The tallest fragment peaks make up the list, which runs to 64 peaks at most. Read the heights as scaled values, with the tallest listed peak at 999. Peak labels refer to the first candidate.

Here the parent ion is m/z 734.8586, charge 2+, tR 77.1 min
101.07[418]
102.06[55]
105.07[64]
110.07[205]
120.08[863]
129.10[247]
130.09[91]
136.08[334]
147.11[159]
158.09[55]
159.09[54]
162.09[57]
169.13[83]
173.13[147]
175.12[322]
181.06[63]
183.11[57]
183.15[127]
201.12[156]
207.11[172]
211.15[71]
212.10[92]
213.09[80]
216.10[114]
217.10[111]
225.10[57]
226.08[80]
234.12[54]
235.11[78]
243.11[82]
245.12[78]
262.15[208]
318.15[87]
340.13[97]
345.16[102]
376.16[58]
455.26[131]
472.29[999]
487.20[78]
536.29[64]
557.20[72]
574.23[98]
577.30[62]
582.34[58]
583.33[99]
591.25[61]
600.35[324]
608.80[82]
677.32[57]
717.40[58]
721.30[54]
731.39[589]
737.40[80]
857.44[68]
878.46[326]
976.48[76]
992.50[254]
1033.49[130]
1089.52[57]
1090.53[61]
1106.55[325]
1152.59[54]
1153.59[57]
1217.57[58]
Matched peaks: 175.12 = y1, 262.15 = y2, 472.29 = y4, 600.35 = y5, 731.39 = y6, 878.46 = y7, 992.50 = y8, 1106.55 = y9, 235.11 = b2, 591.25 = b5, 158.09 = y1-NH3, 245.12 = y2-NH3, 455.26 = y4-NH3, 582.34 = y5-H2O, 583.33 = y5-NH3, 1089.52 = y9-NH3, 1217.57 = y10-NH3, 608.80 = y10-H2O²⁺, 217.10 = b2-H2O, 345.16 = b3-H2O, 574.23 = b5-NH3, 721.30 = b6-NH3, 207.11 = a2, 173.13 = internal IS-CO, 183.11 = internal IS-H2O, 183.15 = internal PI-CO, 201.12 = internal IS, 211.15 = internal PI, 216.10 = internal SQ, 243.11 = internal QN, 376.16 = internal NNF, 101.07 = immonium Q, 120.08 = immonium F
What it could be:
  FSQNNFMQPISR, secure, 99%
Mods: none
Monoisotopic mass: 1467.6929 Da
Mass error: +6.6 ppm
Bond coverage: 9 of 11
Source protein: PIN domain-containing protein (CAALFM_C401020CA, A0A1D8PL84)
Measured neutral mass: 1467.703 Da
Stretches of unproven order: F1-S2, P9-I10

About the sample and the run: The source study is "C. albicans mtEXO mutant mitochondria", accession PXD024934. The sample is from Candida albicans. Recorded for this sample: material: isolated mitochondria; extract: FASP trypsin digest. Proteins were proteolysed with trypsin. Measured on LTQ Orbitrap Elite (HCD).